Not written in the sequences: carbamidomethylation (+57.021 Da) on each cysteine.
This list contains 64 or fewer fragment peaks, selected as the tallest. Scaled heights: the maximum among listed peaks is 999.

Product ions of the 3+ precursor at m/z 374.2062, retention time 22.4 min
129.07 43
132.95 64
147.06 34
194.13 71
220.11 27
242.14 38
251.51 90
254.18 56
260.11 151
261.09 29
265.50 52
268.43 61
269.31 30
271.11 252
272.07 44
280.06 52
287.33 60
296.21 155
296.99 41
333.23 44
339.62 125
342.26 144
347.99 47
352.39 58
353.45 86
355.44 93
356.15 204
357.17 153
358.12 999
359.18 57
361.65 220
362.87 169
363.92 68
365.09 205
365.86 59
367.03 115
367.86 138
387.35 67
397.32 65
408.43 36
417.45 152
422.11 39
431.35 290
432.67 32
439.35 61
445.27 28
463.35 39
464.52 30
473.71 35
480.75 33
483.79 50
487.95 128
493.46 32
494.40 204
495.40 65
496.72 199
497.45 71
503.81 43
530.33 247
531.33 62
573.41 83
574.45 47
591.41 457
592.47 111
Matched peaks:
y1	147.06
y6^3	251.51
b2-NH3	254.18
y2	260.11
b2	271.11
y5^2	296.21
a3	342.26
y3	397.32
b7^2	431.35
b8^2	487.95
y4	494.40
y4 isotope	495.40
y8^2	503.81
b4	530.33
b4 isotope	531.33
y5	591.41
y5 isotope	592.47
Peptide call: NRVCPPHLK
Est. probability: 0.99
Could also be: n/a
Modifications: only the fixed ones; Elemental formula: C48H81N17O12S; Bonds covered: 8 of 8; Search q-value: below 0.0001; Source protein: Nuclear mitotic apparatus protein 1 (NUMA1, Q14980); Protein positions: 1927-1935; Residues whose order the peaks leave open: none

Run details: Sample source (organism): Homo sapiens. Recorded for this sample: strain: HEK293T; material: stress granule cores (cells); genotype: Halo-FLAG-G3BP1 expression; treatment: sodium arsenite stress then recovery, VL1 UV crosslinking; dose: 300 µM arsenite, 30 min; extract: anti-FLAG immunoprecipitation of G3BP1-proximal proteins. Proteins were cut into peptides with trypsin. Fragmentation: CID; instrument: LTQ Orbitrap. Expect fragment mass errors of up to 0.5 m/z.